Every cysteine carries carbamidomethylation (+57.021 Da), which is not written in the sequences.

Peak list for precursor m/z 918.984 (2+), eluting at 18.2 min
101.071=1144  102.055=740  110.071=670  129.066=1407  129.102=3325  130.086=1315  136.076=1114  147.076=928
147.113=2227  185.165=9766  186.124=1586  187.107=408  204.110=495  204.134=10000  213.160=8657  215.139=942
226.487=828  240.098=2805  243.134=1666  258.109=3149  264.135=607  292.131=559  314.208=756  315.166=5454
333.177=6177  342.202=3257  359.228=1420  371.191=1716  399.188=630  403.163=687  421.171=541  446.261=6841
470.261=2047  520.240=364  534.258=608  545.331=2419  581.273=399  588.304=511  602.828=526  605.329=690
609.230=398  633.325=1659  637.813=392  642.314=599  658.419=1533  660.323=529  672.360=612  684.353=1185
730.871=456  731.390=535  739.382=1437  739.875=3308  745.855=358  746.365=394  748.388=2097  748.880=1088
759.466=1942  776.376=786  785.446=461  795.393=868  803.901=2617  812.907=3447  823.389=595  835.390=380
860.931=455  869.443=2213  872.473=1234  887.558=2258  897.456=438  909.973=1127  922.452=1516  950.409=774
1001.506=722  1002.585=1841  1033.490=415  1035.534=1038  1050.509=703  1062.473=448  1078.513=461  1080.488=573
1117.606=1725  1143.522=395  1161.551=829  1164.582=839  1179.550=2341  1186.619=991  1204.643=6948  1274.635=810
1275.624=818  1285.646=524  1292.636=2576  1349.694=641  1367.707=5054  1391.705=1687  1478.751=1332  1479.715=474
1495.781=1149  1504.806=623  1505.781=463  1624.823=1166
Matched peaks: y1 +K = 147.11, y2 +G = 204.13, y3 +E = 333.18, y4 +I = 446.26, y5 +V = 545.33, y6 +L = 658.42, y7 +T = 759.47, y8 +K = 887.56, y9 +D = 1002.59, y10 +D = 1117.61, y11 +S = 1204.64, y11++ = 602.83, y12 +Y = 1367.71, y12++ = 684.35, y13++ +Q = 748.39, y14 +E = 1624.82, y14++ = 812.91, y15++ +L = 869.44, b2 +VL = 213.16, b3 +E = 342.20, b4 +Q = 470.26, b5 +Y = 633.33, b7 +SD = 835.39, b8 +D = 950.41, b9 +K = 1078.51, b10 +T = 1179.55, b11 +L = 1292.64, b12 +V = 1391.71, b13 +I = 1504.81, y1-H2O = 129.10, y1-NH3 = 130.09, y2-H2O = 186.12, y2-NH3 = 187.11, y3-H2O = 315.17, y12-H2O = 1349.69, y13-NH3 = 1478.75, y13-H2O++ = 739.38, y13-NH3++ = 739.88, y14-H2O++ = 803.90, y15-NH3++ = 860.93, b10-H2O = 1161.55, b10-H2O++ = 581.27, b11-H2O = 1274.64, b11-NH3 = 1275.62, b11-H2O++ = 637.81, a2 = 185.17, a3 = 314.21, a5 = 605.33, a9 = 1050.51, parent-H2O++ = 909.97, int(TL) = 215.14, int(EQ-H2O) = 240.10, int(LE) = 243.13, int(EQ) = 258.11, int(QY-CO) = 264.14, int(QY) = 292.13, int(LEQ) = 371.19, int(EQY-H2O) = 403.16, int(EQY) = 421.17, int(LEQY) = 534.26, immonium Q = 101.07, immonium E = 102.06, immonium Y = 136.08
Top hit: VLEQYSDDKTLVIEGK
Confidence in the match: 0.99
Theoretical neutral mass: 1835.9517 Da | Intensity explained: 84% | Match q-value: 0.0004 | Protein: Topoisomerase 1-associated factor 1 (TOF1, P53840) | Protein positions: 601-616 | Measured neutral mass: 1835.953 Da

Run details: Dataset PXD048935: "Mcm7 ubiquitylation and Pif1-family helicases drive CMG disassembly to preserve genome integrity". This sample is of Saccharomyces cerevisiae origin. The sample: strain: W303 background; material: cell extract immunoprecipitate; time: mid S-phase; extract: IgG immunoprecipitation, gel lane cut into 40 slices. Protease: trypsin. Data were collected on Orbitrap Exploris 480.